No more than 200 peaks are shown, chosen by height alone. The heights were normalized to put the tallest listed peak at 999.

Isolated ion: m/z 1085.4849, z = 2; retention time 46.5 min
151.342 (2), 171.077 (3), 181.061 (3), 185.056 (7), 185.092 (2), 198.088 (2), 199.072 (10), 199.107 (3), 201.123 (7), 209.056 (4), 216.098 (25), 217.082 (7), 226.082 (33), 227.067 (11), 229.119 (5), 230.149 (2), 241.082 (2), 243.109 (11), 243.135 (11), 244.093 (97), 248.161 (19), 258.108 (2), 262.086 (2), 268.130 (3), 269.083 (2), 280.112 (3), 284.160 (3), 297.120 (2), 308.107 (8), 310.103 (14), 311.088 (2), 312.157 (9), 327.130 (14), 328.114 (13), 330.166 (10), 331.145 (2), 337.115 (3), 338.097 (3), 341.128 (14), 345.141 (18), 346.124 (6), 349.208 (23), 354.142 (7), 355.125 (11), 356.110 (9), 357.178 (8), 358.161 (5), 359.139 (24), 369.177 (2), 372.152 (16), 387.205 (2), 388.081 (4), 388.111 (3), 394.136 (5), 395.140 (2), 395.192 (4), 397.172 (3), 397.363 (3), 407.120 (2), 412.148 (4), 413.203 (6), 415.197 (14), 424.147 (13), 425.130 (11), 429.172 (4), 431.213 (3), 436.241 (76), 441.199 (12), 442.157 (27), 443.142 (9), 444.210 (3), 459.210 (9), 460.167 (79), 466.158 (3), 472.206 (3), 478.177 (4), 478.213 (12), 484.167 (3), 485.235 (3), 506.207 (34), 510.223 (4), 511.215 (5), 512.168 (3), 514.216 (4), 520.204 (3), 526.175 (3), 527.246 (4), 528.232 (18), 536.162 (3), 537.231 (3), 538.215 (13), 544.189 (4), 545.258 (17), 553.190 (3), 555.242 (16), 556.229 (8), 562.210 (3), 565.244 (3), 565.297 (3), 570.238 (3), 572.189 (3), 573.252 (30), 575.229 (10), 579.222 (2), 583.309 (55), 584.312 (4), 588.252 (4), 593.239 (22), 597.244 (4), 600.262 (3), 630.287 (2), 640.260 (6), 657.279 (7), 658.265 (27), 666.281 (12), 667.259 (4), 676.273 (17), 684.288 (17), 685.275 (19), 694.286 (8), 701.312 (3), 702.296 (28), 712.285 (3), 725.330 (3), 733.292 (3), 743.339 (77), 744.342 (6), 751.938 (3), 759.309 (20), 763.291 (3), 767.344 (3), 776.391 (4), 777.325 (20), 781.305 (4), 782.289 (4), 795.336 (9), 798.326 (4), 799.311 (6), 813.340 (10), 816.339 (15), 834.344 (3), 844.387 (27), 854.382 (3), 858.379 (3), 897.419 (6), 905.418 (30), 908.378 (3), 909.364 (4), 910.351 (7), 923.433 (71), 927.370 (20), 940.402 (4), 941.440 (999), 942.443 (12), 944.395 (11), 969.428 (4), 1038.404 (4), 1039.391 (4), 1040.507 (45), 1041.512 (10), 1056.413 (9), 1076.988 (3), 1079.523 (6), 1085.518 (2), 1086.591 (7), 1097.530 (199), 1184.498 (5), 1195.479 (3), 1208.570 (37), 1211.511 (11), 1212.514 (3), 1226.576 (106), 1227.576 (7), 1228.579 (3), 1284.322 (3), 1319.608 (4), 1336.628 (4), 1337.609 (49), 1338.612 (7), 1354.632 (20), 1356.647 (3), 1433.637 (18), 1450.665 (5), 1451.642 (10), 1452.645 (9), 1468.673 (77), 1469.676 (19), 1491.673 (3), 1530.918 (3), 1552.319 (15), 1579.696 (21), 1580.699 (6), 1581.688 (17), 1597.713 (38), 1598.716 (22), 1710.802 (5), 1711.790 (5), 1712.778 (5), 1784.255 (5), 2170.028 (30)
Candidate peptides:
#1 NETDLENQEGVPTC(+57.02)FSTTK [near certain, 99%]
Calculated monoisotopic mass: 2168.9532 Da
Share of listed intensity explained: 81%
Bonds covered: 16 of 18
Order taken from the database: N1-E2, T18-K19
Peak assignments: 248.16 y(2); 349.21 y(3); 436.24 y(4); 583.31 y(5); 743.34 y(6); 844.39 y(7); 941.44 y(8); 1040.51 y(9); 1097.53 y(10); 1226.58 y(11); 1354.63 y(12); 1468.67 y(13); 1597.71 y(14); 1710.80 y(15); 244.09 b(2); 345.14 b(3); 460.17 b(4); 573.25 b(5); 702.30 b(6); 816.34 b(7); 944.40 b(8); 230.15 y(2)-H2O; 565.30 y(5)-H2O; 725.33 y(6)-H2O; 923.43 y(8)-H2O; 1079.52 y(10)-H2O; 1208.57 y(11)-H2O; 1336.63 y(12)-H2O; 1337.61 y(12)-NH3; 1450.67 y(13)-H2O; 1451.64 y(13)-NH3; 1579.70 y(14)-H2O; 226.08 b(2)-H2O; 227.07 b(2)-NH3; 327.13 b(3)-H2O; 328.11 b(3)-NH3; 442.16 b(4)-H2O; 443.14 b(4)-NH3; 555.24 b(5)-H2O; 556.23 b(5)-NH3; 684.29 b(6)-H2O; 798.33 b(7)-H2O; 799.31 b(7)-NH3; 927.37 b(8)-NH3; 1056.41 b(9)-NH3; 1211.51 b(11)-H2O; 216.10 a(2); 545.26 a(5); 199.07 internal TD-H2O; 199.11 internal PT; 201.12 internal DL-CO; 217.08 internal TD; 229.12 internal DL; 243.11 internal NQ; 243.14 internal LE; 258.11 internal QE; 262.09 internal TC(+57.02); 280.11 internal C(+57.02)F-CO; 308.11 internal C(+57.02)F; 312.16 internal TDL-H2O; 330.17 internal TDL; 341.13 internal PTC(+57.02)-H2O; 346.12 internal ETD; 354.14 internal ENQ-H2O; 357.18 internal LEN; 358.16 internal DLE; 359.14 internal PTC(+57.02); 372.15 internal ENQ; 395.14 internal C(+57.02)FS; 429.17 internal NQEG; 459.21 internal ETDL; 472.21 internal DLEN; 485.24 internal LENQ; 506.21 internal PTC(+57.02)F; 593.24 internal PTC(+57.02)FS; 694.29 internal PTC(+57.02)FST; 584.31 y(5) 13C; 744.34 y(6) 13C; 942.44 y(8) 13C; 1041.51 y(9) 13C; 1212.51 b(11)-H2O 13C; 1227.58 y(11) 13C; 1228.58 y(11) 13C2; 1338.61 y(12)-NH3 13C; 1452.65 y(13)-NH3 13C; 1469.68 y(13) 13C; 1580.70 y(14)-H2O 13C; 1598.72 y(14) 13C

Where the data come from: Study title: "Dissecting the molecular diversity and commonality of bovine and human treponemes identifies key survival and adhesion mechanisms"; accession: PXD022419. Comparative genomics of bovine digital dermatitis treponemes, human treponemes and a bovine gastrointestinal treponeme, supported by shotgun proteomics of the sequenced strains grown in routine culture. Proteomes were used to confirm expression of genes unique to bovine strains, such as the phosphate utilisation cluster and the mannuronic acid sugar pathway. Peptides were generated by digestion with trypsin. The instrument in this experiment was Q Exactive.